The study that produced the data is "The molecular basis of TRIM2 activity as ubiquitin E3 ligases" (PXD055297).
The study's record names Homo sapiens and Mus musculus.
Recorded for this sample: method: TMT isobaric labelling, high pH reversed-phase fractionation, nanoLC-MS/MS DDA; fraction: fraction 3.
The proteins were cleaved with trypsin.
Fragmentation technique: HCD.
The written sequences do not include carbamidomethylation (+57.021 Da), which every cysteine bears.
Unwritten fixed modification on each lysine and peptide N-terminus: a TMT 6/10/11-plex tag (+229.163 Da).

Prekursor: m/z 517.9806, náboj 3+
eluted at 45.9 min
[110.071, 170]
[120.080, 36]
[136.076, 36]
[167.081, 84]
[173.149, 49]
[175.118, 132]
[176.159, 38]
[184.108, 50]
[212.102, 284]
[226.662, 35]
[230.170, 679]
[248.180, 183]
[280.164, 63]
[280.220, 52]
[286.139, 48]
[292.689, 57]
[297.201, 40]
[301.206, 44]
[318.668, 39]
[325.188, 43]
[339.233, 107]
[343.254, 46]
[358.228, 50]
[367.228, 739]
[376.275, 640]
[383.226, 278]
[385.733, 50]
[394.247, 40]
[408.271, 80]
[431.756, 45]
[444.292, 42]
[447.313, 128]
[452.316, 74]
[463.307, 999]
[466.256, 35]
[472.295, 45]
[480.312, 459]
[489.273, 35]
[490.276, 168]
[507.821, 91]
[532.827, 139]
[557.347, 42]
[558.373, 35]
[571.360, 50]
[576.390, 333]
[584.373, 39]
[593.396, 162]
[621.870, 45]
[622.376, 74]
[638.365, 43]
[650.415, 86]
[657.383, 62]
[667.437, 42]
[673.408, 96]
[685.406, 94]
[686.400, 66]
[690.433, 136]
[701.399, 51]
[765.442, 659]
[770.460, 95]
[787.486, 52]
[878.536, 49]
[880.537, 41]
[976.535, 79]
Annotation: [(376.275, "y1 +K"), (463.307, "y2 +S"), (576.390, "y3 +L"), (690.433, "y4 +N"), (787.486, "y5 +P"), (394.247, "y5^2"), (367.228, "b1 +H"), (480.312, "b2 +I"), (593.396, "b3 +L"), (297.201, "b3^2"), (650.415, "b4 +G"), (765.442, "b5 +D"), (383.226, "b5^2"), (431.756, "b6^2 +P"), (976.535, "b7 +N"), (673.408, "y4-NH3"), (770.460, "y5-NH3"), (385.733, "y5-NH3^2"), (339.233, "a1"), (452.316, "a2"), (184.108, "int(PN-CO)"), (212.102, "int(PN)"), (286.139, "int(LGD)"), (325.188, "int(PNL)"), (110.071, "imm. H"), (230.170, "intact tag")]
Call: HILGDPNLSK - 99%
Modifications: only the fixed ones
Molecular formula: C64[13C]8H120N16[15N]2O19
Calculated monoisotopic mass: 1550.9186 Da
Error: +0.9 ppm
Matched intensity: 73%
Bond coverage: 9 of 9
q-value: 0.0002
Protein's organism: Mus musculus
Residues whose order the peaks leave open: none